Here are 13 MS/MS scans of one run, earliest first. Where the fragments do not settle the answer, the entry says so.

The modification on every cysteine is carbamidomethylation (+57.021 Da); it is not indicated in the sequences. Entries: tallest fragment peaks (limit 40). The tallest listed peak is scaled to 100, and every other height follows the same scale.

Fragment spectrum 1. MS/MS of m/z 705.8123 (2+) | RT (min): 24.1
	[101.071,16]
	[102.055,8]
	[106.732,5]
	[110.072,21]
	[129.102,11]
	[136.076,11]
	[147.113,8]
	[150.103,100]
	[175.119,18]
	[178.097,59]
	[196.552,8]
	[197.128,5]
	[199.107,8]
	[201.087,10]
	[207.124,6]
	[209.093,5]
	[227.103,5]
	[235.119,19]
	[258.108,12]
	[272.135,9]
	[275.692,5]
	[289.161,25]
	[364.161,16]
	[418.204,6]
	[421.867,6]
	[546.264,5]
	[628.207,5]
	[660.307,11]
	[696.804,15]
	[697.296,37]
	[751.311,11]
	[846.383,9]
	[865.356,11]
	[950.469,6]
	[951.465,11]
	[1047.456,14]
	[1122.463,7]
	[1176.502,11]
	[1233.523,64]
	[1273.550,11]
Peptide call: IDSSLTNDM(+15.99)ENR, 50%
Assigned peaks:
102.055,imm E
175.119,y1
272.135,y2-NH3
289.161,y2
418.204,y3
696.804,p-H2O²⁺
697.296,p-NH3²⁺
846.383,b8
1122.463,b10

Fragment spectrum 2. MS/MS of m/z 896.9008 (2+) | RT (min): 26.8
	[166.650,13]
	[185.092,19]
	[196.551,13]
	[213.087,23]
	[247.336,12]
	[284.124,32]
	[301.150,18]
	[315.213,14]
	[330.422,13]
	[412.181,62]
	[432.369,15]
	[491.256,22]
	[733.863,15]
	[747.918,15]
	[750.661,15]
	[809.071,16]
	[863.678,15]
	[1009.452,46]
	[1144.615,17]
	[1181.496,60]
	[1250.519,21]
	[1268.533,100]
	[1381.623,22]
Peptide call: unknown

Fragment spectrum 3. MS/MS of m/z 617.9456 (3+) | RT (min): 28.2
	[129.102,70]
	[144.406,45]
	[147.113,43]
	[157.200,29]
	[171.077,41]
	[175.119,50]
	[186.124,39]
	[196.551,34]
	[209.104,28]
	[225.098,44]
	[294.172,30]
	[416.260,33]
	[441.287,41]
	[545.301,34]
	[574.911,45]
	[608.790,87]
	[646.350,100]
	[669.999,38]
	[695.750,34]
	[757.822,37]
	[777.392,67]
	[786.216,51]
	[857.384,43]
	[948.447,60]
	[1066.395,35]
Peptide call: no confident match

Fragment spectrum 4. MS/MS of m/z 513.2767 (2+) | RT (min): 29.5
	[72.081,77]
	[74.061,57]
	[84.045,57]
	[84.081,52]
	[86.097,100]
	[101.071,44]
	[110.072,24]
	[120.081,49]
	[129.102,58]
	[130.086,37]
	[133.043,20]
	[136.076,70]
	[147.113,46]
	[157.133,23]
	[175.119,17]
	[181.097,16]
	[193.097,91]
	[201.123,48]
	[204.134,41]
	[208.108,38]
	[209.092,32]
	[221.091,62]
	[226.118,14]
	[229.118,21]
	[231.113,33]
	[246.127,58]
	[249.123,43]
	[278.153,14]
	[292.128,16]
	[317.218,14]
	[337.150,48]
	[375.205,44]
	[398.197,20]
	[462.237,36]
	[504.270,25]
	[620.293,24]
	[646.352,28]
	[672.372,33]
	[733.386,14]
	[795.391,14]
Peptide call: QPQPISPMK, 95%
Assigned peaks:
84.045,imm Q-NH3
84.081,imm K-NH3
86.097,imm L/I
101.071,a1
129.102,y1-H2O
130.086,y1-NH3
147.113,y1
208.108,b2-H2O
209.092,b2-NH3
226.118,b2
278.153,y2
337.150,b3-NH3
375.205,y3
462.237,y4
504.270,p-H2O²⁺
672.372,y6

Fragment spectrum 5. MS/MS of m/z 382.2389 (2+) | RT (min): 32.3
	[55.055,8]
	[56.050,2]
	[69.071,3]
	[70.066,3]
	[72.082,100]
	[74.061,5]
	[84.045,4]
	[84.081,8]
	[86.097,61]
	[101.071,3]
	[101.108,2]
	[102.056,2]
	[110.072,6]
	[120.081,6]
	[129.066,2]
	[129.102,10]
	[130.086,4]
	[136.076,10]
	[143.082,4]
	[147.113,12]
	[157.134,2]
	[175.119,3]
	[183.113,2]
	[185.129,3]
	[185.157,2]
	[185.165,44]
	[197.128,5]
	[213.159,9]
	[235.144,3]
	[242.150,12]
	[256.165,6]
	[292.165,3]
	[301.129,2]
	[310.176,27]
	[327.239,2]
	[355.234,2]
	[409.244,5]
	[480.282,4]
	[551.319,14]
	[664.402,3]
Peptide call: VLAAVYK, 95%
Assigned peaks:
72.082,imm V
84.081,imm K-NH3
86.097,imm L/I
101.108,imm K
129.102,y1-H2O
130.086,y1-NH3
136.076,imm Y
143.082,internal AA
147.113,y1
157.134,internal LA-CO
185.129,internal LA
185.165,a2
213.159,b2
242.150,internal AAV
256.165,internal LAA
292.165,y2-H2O
310.176,y2
327.239,a4
355.234,b4
409.244,y3
480.282,y4
551.319,y5
664.402,y6

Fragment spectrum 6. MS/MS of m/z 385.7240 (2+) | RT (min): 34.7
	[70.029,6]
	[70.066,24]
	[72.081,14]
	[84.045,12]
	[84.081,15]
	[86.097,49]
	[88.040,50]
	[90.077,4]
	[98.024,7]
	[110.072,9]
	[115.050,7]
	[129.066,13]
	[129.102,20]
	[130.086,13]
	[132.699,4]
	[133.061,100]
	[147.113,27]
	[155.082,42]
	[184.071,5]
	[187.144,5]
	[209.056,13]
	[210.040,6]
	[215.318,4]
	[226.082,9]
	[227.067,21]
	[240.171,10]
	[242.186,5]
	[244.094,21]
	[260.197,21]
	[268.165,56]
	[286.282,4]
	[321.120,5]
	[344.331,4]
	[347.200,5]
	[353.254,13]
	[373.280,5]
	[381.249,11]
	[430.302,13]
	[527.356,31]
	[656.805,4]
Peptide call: DQPGLLK, 90%
Assigned peaks:
70.066,imm P
84.045,imm Q-NH3
84.081,imm K-NH3
86.097,imm L/I
88.040,a1
129.102,y1-H2O
130.086,y1-NH3
147.113,y1
155.082,internal PG
226.082,b2-H2O
227.067,b2-NH3
242.186,y2-H2O
244.094,b2
260.197,y2
268.165,internal PGL
373.280,y3
381.249,internal PGLL
430.302,y4
527.356,y5

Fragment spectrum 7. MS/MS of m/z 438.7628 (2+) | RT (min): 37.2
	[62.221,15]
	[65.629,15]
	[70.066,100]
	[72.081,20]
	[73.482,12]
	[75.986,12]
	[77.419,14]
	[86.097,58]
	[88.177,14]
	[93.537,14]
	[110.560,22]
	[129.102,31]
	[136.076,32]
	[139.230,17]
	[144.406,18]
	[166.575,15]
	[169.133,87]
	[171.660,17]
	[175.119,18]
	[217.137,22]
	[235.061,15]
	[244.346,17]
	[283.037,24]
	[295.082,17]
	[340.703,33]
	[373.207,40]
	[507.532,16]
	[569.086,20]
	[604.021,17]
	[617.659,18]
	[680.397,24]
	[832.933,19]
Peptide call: unassigned

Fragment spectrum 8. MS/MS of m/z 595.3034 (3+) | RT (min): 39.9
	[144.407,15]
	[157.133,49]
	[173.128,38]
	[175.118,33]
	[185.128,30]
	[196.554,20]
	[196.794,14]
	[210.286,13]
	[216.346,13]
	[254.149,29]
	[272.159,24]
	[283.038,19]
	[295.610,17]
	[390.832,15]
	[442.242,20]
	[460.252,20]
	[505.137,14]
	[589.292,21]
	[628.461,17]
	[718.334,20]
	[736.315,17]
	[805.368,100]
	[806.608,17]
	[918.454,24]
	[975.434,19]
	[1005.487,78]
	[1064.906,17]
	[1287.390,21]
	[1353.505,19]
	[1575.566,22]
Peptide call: not identified

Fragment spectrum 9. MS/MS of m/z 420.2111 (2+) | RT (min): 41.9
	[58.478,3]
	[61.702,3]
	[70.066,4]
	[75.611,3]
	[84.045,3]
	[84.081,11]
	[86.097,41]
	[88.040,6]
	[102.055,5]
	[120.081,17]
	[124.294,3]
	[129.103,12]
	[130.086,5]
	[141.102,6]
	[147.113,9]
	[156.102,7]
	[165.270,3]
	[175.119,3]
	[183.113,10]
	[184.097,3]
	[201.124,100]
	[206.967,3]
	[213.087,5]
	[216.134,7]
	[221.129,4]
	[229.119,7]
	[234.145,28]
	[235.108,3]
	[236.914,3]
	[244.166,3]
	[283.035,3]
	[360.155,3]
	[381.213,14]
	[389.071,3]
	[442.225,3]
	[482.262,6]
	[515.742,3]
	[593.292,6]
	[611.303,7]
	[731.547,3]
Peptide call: DLETFSK, 90%
Assigned peaks:
84.045,imm E-H2O
84.081,imm K-NH3
86.097,imm L/I
88.040,a1
102.055,imm E
120.081,imm F
129.103,y1-H2O
130.086,y1-NH3
147.113,y1
201.124,a2
216.134,y2-H2O
229.119,b2
234.145,y2
235.108,internal FS
381.213,y3
482.262,y4
593.292,y5-H2O
611.303,y5

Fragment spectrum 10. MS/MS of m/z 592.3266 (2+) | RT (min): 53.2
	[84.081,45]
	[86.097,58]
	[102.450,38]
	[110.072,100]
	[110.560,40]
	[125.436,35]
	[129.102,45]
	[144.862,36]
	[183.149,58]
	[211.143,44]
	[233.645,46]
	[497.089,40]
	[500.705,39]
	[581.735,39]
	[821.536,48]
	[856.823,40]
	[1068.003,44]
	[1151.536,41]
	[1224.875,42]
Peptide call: no reliable match

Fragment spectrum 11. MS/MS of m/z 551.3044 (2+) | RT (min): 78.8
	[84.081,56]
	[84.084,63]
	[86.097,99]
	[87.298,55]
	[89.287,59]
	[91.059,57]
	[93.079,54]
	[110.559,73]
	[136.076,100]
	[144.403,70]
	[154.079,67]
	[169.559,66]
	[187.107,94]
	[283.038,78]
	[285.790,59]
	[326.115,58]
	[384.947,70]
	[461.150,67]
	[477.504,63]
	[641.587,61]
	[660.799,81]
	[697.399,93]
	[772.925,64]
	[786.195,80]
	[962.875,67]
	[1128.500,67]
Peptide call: none found

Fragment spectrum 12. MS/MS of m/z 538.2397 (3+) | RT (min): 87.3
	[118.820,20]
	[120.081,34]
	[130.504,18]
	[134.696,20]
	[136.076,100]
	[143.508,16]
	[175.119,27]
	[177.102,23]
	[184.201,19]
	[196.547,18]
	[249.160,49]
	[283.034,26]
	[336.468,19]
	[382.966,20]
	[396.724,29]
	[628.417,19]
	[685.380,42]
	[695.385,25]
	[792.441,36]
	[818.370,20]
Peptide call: no confident match

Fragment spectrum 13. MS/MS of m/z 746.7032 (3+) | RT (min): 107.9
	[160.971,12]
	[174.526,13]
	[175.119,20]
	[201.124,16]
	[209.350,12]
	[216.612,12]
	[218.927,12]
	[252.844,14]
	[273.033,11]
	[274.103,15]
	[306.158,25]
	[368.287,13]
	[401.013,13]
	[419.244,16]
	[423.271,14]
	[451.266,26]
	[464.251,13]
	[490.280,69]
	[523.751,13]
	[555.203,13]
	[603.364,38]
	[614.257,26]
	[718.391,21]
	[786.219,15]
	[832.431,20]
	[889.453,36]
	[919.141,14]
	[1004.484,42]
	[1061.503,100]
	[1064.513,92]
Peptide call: not identified

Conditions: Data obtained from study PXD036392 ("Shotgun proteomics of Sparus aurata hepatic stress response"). The sample derives from Sparus aurata. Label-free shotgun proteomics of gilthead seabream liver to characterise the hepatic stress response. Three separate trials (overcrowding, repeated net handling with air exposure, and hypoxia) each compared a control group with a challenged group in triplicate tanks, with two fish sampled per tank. Digestion protease: trypsin. The mass spectrometer used for acquisition was Q Exactive.